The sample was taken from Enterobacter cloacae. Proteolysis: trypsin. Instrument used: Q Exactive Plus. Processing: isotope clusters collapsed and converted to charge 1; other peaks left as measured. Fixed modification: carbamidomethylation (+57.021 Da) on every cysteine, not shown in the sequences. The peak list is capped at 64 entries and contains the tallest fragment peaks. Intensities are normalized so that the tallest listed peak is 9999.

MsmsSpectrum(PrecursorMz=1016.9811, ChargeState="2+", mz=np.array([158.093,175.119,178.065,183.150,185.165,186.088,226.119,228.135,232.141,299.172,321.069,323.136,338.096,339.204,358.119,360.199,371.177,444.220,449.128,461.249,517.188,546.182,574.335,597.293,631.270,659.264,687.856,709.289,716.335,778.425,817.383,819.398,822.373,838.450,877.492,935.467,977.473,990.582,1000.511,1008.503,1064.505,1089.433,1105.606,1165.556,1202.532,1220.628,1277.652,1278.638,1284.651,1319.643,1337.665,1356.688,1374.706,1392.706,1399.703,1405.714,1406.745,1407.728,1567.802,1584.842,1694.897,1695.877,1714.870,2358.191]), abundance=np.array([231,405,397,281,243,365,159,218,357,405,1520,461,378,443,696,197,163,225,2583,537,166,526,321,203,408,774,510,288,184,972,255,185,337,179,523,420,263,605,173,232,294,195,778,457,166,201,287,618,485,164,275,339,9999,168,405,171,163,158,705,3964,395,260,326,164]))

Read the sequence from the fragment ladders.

For the precursor at m/z 1016.9811 in charge state 2+, the neutral mass is 2031.948 Da.

y ladder from the C-terminus, baseline water + proton = 19.018:
y1 175.119: +156.101 = R
y2 232.141: +57.022 = G
y3 360.199: +128.058 = Q
y4 461.249: +101.050 = T
y5 574.335: +113.086 = L/I
y7 778.425: +204.090 = a gap (could be F + G, in either order)
y8 877.492: +99.067 = V
y9 990.582: +113.090 = L/I
y10 1105.606: +115.024 = D
y11 1220.628: +115.022 = D
y12 1277.652: +57.024 = G
y13 1374.706: +97.054 = P
y15 1584.842: +210.136 = a gap (could be L/I + P, in either order)
Step from the final y ion to the whole peptide (MH+): 448.11 = an unassigned stretch

b ions in order from the N-terminus, measured from a proton (1.007):
b2 321.069: +320.062 = a mass that would fit C(+57.02) + C(+57.02)
b3 449.128: +128.059 = Q
b4 546.182: +97.054 = P
b5 659.264: +113.082 = L/I

Together the steps give [320.062]QPLPGDDLV[204.090]LTQGR, with each open stretch written as its mass. Each L may be isoleucine.

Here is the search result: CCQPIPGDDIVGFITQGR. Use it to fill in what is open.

C(cam)C(cam) weighs 320.061, for the gap of 320.062.
GF weighs 204.090, for the gap of 204.090.
Peptide mass: 2031.951 Da (calculated).

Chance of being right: 0.99
What each peak is: {"y1-17": 158.09, "y1": 175.12, "int. QG": 186.09, "int. QP": 226.12, "y2": 232.14, "b2": 321.07, "int. QPI": 339.20, "y3": 360.20, "y4-17": 444.22, "b3": 449.13, "y4": 461.25, "b4": 546.18, "y5": 574.34, "int. PGDDIV": 597.29, "a5": 631.27, "b5": 659.26, "y13^2": 687.86, "y7": 778.43, "y8": 877.49, "y9": 990.58, "y10": 1105.61, "y11": 1220.63, "y12": 1277.65, "y13-18": 1356.69, "y13": 1374.71, "y15-17": 1567.80, "y15": 1584.84, "y16-18": 1694.90, "y16-17": 1695.88}